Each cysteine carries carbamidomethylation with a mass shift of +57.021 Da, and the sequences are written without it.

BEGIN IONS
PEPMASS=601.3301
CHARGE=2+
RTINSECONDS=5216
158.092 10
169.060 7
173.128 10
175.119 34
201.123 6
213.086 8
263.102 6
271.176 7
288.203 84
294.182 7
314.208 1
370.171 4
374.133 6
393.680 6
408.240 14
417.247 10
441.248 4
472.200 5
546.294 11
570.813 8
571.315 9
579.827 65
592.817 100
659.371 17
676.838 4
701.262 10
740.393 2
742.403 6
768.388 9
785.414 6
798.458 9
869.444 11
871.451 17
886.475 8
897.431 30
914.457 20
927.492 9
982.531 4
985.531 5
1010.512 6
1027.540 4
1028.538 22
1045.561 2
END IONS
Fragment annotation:
175.119  y1
288.203  y2
417.247  y3
659.371  y5
408.240  y6^2
1045.561  y8
785.414  b6
914.457  b7
1027.540  b8
158.092  y1-17
271.176  y2-17
927.492  y7-17
1028.538  y8-17
768.388  b6-17
897.431  b7-17
1010.512  b8-17
592.817  parent-17^2
Proposed peptides:
1. [+43.0058]-LTERLEELR, 0.90
Modifications: carbamylation on the N-terminus
Elemental formula: C50H88N16O18
Explained intensity: 61%
Bonds covered: 6 of 8
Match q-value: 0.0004
Precursor neutral mass: 1200.646 Da

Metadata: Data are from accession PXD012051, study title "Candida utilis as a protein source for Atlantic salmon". Taxonomy: Salmo salar. The sample: material: blood plasma. Peptides were generated by digestion with trypsin. Data acquired on Q Exactive.